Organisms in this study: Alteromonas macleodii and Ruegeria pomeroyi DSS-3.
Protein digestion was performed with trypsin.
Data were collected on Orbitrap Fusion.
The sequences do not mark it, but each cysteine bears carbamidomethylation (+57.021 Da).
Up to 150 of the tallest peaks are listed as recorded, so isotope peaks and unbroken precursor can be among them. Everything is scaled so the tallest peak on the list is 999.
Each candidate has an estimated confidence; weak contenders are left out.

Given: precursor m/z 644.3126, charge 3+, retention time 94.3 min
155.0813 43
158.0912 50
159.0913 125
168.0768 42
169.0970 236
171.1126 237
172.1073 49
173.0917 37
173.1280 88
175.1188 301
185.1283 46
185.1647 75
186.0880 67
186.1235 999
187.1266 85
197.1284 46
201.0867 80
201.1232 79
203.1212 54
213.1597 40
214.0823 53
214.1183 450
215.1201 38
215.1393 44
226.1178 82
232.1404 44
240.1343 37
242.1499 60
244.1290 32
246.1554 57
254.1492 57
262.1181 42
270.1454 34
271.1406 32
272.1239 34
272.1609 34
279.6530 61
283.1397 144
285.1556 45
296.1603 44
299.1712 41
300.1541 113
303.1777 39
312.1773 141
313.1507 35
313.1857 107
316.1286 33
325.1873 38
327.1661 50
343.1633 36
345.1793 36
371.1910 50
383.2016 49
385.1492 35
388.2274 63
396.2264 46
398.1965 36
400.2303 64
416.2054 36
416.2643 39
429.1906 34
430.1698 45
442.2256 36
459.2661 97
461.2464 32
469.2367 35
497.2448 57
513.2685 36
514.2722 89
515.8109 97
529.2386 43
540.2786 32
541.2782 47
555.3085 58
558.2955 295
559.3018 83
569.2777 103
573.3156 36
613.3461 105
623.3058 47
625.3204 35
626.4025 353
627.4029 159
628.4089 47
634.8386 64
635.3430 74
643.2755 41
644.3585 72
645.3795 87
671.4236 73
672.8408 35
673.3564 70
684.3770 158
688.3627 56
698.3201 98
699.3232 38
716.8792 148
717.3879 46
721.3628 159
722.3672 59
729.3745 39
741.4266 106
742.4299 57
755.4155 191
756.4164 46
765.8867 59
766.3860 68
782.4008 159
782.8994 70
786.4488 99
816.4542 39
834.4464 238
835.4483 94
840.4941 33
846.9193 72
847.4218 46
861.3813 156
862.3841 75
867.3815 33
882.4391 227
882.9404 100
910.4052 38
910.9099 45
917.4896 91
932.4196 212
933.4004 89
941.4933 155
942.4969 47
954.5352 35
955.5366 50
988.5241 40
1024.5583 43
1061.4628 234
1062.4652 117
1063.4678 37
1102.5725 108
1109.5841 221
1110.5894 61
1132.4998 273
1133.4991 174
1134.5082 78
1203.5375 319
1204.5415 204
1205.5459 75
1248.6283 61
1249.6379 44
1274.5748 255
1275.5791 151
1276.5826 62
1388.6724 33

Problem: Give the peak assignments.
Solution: [(158.09, "y1-NH3"), (175.12, "y1"), (186.12, "a2"), (187.13, "a2 M+1"), (214.12, "b2"), (215.12, "b2 M+1"), (226.12, "int. VGS-H2O"), (244.13, "int. VGS"), (254.15, "int. SLA-H2O"), (272.12, "int. AAE"), (272.16, "int. SLA"), (296.16, "b3-NH3"), (312.18, "y2"), (313.19, "b3"), (343.16, "int. AAAE"), (345.18, "int. GSSL"), (569.28, "y4"), (698.32, "y5"), (699.32, "y5 M+1"), (782.40, "b9-NH3"), (861.38, "y6"), (862.38, "y6 M+1"), (932.42, "y7"), (1061.46, "y8"), (1062.47, "y8 M+1"), (1063.47, "y8 M+2"), (1132.50, "y9"), (1133.50, "y9 M+1"), (1134.51, "y9 M+2"), (1203.54, "y10"), (1204.54, "y10 M+1"), (1205.55, "y10 M+2"), (1274.57, "y11"), (1275.58, "y11 M+1"), (1276.58, "y11 M+2")]

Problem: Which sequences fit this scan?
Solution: NVVGSSLAAAEAYEQEHR (0.99)
Likely interfering peptide: QGFNVDPLLQR (2+), giving b2 186.09, y2 303.18, y3 416.26, y6 741.43, y7 840.49, y8 954.54